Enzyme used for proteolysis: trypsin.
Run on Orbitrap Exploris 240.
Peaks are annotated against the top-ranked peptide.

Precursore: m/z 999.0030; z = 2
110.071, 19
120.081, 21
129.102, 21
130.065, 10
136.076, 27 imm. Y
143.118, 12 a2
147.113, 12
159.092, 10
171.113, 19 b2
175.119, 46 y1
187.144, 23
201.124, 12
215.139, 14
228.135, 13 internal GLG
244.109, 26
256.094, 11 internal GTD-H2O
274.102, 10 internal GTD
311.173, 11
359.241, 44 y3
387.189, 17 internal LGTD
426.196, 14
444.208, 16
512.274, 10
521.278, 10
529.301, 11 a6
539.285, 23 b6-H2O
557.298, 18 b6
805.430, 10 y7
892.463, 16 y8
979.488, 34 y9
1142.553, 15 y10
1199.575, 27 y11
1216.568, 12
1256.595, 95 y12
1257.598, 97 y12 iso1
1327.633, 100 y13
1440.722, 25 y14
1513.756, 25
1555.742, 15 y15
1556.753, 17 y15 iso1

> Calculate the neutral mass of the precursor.
A neutral mass of 1995.991 Da follows from (m/z − 1.00728) × 2.

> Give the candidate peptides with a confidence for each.
IGLGTDIAGGYSSSMLDAIR (99%)

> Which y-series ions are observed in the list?
y1, y3, y7, y8, y9, y10, y11, y12, y13, y14 and y15.